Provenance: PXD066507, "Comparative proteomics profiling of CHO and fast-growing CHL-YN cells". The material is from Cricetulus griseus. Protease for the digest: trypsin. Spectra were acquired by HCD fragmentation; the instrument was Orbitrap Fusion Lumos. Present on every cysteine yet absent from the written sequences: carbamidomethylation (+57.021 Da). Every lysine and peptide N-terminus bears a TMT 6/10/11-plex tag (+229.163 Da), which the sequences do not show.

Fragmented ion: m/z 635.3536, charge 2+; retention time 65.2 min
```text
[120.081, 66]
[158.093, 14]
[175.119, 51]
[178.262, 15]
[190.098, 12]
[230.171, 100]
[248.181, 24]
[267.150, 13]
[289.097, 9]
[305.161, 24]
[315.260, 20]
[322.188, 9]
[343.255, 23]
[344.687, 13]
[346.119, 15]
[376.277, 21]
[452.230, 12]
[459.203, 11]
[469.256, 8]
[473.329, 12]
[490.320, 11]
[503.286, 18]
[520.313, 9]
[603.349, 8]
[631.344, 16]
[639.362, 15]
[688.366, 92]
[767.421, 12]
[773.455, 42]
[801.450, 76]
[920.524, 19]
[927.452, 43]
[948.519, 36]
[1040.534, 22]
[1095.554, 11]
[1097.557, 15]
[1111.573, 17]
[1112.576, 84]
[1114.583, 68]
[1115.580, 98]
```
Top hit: LCQGLFFR
Confidence: confident
Modified residues: only the fixed ones; Molecular formula: C56[13C]4H93N14[15N]O13S; Theoretical neutral mass: 1268.6903 Da; Matched intensity: 62%; Backbone bonds with an ion: 7 of 7; Order not shown by the fragments: none
Ion assignments: {"175.12": "y1 +R", "322.19": "y2 +F", "469.26": "y3 +F", "639.36": "y5 +GL", "767.42": "y6 +Q", "927.45": "y7 +C", "343.26": "b1 +L", "503.29": "b2 +C", "631.34": "b3 +Q", "688.37": "b4 +G", "801.45": "b5 +L", "948.52": "b6 +F", "158.09": "y1-NH3", "305.16": "y2-NH3", "452.23": "y3-NH3", "315.26": "a1", "603.35": "a3", "773.46": "a5", "920.52": "a6", "289.10": "internal CQ", "346.12": "internal CQG", "459.20": "internal CQGL", "120.08": "immonium F", "230.17": "whole tag"}